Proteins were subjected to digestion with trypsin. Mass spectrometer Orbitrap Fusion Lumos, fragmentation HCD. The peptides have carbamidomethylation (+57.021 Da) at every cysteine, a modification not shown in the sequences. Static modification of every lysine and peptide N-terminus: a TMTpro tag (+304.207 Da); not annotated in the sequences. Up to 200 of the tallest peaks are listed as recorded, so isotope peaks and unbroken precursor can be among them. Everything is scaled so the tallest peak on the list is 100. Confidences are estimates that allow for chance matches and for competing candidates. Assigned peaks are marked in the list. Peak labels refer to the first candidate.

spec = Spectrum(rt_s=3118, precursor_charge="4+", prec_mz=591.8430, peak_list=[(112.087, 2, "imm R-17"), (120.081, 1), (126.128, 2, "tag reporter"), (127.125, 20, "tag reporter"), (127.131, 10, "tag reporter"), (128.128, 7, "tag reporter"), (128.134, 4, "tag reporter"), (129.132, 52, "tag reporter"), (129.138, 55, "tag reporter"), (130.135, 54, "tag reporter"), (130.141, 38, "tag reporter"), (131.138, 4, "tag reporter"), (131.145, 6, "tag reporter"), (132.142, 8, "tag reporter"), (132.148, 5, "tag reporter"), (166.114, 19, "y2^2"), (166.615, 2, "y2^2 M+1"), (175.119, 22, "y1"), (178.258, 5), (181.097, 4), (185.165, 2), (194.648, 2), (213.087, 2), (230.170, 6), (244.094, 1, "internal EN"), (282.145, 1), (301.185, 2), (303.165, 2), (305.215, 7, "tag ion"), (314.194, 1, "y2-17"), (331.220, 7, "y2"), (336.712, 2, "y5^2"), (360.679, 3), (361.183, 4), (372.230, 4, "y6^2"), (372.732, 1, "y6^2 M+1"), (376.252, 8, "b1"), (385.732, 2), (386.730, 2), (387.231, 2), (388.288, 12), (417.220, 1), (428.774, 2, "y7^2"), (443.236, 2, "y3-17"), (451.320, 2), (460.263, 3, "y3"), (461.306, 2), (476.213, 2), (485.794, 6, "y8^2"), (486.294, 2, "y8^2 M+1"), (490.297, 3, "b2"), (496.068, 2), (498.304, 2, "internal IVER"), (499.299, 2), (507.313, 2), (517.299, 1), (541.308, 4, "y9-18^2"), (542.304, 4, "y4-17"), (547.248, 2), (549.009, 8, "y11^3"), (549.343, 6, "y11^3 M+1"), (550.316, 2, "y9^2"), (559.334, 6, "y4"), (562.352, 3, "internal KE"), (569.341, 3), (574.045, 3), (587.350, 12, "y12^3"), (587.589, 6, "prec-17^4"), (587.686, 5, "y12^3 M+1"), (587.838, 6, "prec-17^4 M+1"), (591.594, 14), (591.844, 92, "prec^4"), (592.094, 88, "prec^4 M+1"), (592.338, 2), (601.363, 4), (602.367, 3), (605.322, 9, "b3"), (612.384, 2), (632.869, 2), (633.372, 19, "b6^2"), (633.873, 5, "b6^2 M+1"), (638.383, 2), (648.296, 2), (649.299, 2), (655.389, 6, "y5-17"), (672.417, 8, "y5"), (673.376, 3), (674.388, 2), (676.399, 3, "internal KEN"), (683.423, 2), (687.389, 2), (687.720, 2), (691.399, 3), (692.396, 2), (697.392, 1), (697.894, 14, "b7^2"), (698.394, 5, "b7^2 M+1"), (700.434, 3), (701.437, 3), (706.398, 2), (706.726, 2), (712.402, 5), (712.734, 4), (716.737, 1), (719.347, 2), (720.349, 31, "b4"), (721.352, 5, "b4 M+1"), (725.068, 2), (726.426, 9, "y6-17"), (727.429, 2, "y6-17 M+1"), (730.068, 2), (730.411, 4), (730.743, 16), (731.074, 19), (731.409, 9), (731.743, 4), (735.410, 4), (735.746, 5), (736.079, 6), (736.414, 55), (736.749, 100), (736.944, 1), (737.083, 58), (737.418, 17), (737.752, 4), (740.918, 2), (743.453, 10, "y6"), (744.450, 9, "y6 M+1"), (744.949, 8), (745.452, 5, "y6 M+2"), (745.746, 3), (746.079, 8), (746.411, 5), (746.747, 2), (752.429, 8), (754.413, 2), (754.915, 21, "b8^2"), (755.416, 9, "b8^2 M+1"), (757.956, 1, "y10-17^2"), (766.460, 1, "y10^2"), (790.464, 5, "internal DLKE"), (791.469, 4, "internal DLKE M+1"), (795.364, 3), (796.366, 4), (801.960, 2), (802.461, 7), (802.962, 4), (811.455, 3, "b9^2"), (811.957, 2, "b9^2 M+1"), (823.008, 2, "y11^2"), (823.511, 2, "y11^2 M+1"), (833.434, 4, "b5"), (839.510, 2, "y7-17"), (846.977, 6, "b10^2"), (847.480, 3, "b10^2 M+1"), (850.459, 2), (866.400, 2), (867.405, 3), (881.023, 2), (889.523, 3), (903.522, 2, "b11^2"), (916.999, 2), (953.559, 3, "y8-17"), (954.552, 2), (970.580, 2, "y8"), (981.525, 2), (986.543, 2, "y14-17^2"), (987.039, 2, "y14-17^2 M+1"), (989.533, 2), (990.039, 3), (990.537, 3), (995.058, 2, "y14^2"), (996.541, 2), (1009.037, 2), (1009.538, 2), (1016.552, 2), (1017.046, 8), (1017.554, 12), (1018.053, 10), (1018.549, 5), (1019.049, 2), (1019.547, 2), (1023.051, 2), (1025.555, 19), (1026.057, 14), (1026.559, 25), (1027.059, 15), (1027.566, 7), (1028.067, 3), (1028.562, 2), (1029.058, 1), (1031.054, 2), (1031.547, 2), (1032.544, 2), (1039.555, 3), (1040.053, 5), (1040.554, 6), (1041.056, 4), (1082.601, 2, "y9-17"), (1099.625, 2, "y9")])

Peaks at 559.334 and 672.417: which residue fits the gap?
Gap: 113.083 | Match: leucine or isoleucine (L/I) | Residue mass: 113.084

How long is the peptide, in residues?
Residues: 15.

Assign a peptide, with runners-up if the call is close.
ANDDLKENIAIVERR (secure)

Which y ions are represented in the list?
y1, y2, y3, y4, y5, y6, y7, y8, y9, y10, y11, y12 and y14.